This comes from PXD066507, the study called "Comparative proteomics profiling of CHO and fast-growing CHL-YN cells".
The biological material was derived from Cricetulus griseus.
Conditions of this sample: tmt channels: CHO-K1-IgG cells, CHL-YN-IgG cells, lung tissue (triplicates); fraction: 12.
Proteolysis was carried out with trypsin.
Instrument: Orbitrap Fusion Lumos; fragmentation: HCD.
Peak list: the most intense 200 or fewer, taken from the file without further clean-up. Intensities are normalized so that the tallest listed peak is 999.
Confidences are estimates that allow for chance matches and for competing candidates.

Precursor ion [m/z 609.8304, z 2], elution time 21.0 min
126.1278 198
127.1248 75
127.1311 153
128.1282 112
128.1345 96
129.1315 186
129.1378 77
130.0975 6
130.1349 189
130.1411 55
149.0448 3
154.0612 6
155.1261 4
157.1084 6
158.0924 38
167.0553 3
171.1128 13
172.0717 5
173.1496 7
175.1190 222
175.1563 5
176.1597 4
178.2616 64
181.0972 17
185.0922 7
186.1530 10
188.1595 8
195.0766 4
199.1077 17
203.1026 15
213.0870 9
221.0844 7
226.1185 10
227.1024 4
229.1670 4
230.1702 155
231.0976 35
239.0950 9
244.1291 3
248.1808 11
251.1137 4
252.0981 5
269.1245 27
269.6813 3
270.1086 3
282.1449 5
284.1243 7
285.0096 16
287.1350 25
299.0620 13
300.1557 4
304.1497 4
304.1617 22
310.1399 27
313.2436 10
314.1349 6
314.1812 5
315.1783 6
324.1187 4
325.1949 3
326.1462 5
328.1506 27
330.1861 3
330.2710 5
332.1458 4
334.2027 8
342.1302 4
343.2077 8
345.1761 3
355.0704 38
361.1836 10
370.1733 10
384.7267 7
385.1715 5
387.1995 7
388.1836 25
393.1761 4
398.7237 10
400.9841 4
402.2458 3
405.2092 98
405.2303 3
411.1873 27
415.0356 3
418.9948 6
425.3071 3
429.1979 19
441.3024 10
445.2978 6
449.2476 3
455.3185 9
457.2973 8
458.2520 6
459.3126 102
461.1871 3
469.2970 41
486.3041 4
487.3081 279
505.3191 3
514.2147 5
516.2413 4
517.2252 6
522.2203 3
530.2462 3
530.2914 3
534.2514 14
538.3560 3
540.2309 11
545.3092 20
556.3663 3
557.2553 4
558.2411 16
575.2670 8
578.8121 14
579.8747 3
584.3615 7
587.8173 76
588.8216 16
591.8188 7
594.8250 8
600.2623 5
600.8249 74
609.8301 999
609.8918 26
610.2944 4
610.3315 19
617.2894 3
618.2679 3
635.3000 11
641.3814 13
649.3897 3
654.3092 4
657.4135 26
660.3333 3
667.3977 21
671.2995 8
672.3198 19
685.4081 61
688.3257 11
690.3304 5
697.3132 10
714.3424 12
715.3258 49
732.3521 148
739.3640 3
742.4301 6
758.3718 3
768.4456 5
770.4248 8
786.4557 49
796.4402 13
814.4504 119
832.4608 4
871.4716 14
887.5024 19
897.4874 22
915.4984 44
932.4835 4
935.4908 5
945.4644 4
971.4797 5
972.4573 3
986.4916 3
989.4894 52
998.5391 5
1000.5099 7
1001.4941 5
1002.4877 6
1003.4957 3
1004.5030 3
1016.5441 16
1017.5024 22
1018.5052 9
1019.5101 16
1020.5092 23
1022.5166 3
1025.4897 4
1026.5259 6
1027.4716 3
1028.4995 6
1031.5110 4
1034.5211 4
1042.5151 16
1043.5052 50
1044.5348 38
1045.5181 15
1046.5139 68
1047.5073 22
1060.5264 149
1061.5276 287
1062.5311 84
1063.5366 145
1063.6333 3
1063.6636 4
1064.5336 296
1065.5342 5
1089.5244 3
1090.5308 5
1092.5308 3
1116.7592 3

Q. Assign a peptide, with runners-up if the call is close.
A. (+42.01)-SK(+229.16)PTETER
Confidence: very high, 99%
Not ruled out: none close

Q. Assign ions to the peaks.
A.
609.8301,precursor++
487.3081,b2
175.1190,y1
126.1278,reporter ion
130.1349,reporter ion
129.1315,reporter ion
230.1702,intact tag
127.1311,reporter ion
732.3521,y6
814.4504,b5
128.1282,reporter ion
459.3126,a2
405.2092,y3
128.1345,reporter ion
129.1378,reporter ion
127.1248,reporter ion
600.8249,precursor-H2O++
685.4081,b4
130.1411,reporter ion
715.3258,y6-NH3
786.4557,a5
915.4984,b6
469.2970,b2-H2O
158.0924,y1-NH3
1044.5348,b7
231.0976,int(TE)
328.1506,int(PTE)
310.1399,int(PTE-H2O)
657.4135,a4
388.1836,y3-NH3
287.1350,y2-NH3
897.4874,b6-H2O
304.1617,y2
667.3977,b4-H2O
545.3092,y7++
887.5024,a6
429.1979,int(PTET)
610.3315,precursor++ isotope
199.1077,int(PT)
181.0972,int(PT-H2O)
1016.5441,a7
558.2411,int(PTETE)
203.1026,int(TE-CO)
534.2514,y4
171.1128,int(PT-CO)
796.4402,b5-H2O
714.3424,y6-H2O
635.3000,y5
398.7237,b5-H2O++
213.0870,int(TE-H2O)
455.3185,int(K(+229.16)P)
334.2027,b4-H2O++
343.2077,b4++
584.3615,b3
387.1995,y3-H2O
517.2252,y4-NH3
314.1349,int(TET-H2O)
1026.5259,b7-H2O
157.1084,y1-H2O
458.2520,b6++
332.1458,int(TET)
516.2413,y4-H2O
617.2894,y5-H2O
449.2476,b6-H2O++
461.1871,int(TETE)
618.2679,y5-NH3
556.3663,a3